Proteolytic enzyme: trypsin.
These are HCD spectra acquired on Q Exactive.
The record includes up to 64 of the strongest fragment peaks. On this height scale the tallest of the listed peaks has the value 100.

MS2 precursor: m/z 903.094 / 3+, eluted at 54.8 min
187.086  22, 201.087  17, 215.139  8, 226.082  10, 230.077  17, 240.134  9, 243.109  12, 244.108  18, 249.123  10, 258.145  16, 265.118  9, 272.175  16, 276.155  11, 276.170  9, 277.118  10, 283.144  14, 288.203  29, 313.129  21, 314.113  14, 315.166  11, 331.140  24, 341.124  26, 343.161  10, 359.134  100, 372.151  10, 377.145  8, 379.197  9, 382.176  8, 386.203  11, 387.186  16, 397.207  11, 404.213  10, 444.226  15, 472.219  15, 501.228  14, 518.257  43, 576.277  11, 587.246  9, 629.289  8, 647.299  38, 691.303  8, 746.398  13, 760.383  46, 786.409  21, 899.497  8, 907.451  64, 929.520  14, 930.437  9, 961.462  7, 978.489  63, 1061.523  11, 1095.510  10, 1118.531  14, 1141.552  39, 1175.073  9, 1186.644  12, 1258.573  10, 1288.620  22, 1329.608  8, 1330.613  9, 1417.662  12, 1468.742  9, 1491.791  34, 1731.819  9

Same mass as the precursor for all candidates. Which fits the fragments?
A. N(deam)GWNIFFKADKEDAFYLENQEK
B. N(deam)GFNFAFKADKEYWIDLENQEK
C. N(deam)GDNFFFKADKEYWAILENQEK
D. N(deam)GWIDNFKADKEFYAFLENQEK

D fits best. Matched ions (b and y): 10 for A, 6 for B, 6 for C and 17 for D.

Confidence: 0.98
Fragment annotation:
| m/z | ion |
|---|---|
| 359.134 | b3 |
| 907.451 | y7 |
| 978.489 | y8 |
| 760.383 | y6 |
| 518.257 | y4 |
| 1141.552 | y9 |
| 647.299 | y5 |
| 341.124 | b3-H2O |
| 331.140 | a3 |
| 1288.620 | y10 |
| 244.108 | internal GW |
| 230.077 | internal DN |
| 387.186 | y3-NH3 |
| 258.145 | y2-H2O |
| 444.226 | a4 |
| 472.219 | b4 |
| 501.228 | y4-NH3 |
| 1118.531 | y18++ |
| 243.109 | internal NQ |
| 1417.662 | y11 |
| 386.203 | y3-H2O |
| 276.155 | y2 |
| 315.166 | internal KAD |
| 404.213 | y3 |
| 249.123 | internal EF-CO |
| 372.151 | internal ENQ |
| 343.161 | internal IDN |
| 1095.510 | b18++ |
| 277.118 | internal EF |
| 1175.073 | y19++ |
| 276.170 | internal FK |
| 1731.819 | y14 |
| 587.246 | b5 |
| 377.145 | internal DNF |
| 382.176 | internal FYA |
| 629.289 | y5-H2O |
| 961.462 | y8-NH3 |